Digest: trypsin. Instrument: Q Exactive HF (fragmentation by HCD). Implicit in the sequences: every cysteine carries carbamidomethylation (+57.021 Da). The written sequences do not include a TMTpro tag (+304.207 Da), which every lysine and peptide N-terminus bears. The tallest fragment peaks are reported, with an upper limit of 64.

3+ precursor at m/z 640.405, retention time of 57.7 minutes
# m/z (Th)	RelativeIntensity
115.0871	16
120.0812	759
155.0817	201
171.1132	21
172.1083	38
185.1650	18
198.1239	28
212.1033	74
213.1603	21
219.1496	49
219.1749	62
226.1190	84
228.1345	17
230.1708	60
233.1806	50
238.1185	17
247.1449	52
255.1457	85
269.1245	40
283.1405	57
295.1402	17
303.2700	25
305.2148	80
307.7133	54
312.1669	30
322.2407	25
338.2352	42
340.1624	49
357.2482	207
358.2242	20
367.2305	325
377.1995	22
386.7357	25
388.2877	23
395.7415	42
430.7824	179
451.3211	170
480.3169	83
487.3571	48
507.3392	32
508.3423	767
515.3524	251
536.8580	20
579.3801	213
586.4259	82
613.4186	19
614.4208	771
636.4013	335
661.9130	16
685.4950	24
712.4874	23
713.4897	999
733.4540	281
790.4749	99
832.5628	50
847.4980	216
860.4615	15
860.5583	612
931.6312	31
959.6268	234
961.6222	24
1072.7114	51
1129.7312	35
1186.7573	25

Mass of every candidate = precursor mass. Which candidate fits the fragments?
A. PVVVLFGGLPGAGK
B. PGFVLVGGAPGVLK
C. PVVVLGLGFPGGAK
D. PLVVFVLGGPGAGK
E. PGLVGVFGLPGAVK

The answer is D. Matched b and y ions by option: 8 for A, 1 for B, 6 for C, 17 for D and 1 for E.

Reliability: 99%
Matched peaks: y1+ at 451.3211, y2+ at 508.3423, y3+ at 579.3801, y4+ at 636.4013, y5+ at 733.4540, y5++ at 367.2305, y6+ at 790.4749, y6++ at 395.7415, y7+ at 847.4980, b2+ at 515.3524, b3+ at 614.4208, b4+ at 713.4897, b5+ at 860.5583, b6+ at 959.6268, b7+ at 1072.7114, b8+ at 1129.7312, b9+ at 1186.7573, a2+ at 487.3571, a3+ at 586.4259, a4+ at 685.4950, a5+ at 832.5628, a6+ at 931.6312, int GP at 155.0817, int LG at 171.1132, int LV-CO at 185.1650, int GGP at 212.1033, int LV at 213.1603, int VF-CO at 219.1496, int PGA at 226.1190, int LGG at 228.1345, int VF at 247.1449, int GGPG at 269.1245, int GPGA at 283.1405, F immonium at 120.0812, whole tag at 305.2148